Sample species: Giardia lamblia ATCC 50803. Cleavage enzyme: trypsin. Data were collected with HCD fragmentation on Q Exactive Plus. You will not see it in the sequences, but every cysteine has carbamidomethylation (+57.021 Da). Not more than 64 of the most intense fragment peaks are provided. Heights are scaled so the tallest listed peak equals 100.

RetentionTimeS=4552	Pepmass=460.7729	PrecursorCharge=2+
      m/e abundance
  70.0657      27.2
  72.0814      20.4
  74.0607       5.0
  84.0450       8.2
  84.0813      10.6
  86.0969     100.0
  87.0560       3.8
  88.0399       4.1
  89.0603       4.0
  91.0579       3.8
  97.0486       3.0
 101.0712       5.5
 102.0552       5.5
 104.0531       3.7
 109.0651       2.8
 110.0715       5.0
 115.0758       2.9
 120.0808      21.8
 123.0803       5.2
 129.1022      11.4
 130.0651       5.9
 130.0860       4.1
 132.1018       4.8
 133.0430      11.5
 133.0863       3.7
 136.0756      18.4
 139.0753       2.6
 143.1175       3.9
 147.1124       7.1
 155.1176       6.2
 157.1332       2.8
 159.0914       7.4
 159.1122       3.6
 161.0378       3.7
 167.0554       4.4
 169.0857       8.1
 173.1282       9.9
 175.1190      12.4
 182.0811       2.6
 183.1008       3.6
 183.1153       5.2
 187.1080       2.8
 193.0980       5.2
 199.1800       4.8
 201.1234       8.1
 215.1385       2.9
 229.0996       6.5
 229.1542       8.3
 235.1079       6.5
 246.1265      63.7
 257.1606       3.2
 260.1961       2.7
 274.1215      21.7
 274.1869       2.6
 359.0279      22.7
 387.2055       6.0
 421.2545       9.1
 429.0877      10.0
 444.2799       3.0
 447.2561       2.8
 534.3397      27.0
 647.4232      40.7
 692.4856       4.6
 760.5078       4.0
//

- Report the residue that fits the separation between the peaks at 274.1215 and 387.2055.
  Peak-to-peak difference 113.0840; matches leucine or isoleucine (L/I), residue mass 113.0841.

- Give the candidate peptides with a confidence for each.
  1. CLILFVR - 99%

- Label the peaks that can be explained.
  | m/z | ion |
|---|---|
| 72.0814 | imm. V |
| 86.0969 | imm. L/I |
| 120.0808 | imm. F |
| 133.0430 | a1 |
| 175.1190 | y1 |
| 246.1265 | a2 |
| 257.1606 | y2-NH3 |
| 274.1215 | b2 |
| 274.1869 | y2 |
| 387.2055 | b3 |
| 421.2545 | y3 |
| 534.3397 | y4 |
| 647.4232 | y5 |
| 760.5078 | y6 |

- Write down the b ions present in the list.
  b2 and b3.

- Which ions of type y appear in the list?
  y1, y2, y3, y4, y5 and y6.

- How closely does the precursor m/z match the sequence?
  The error is -0.1 ppm, given a calculated m/z of 460.7729.

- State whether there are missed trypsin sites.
  Missed cleavages: none.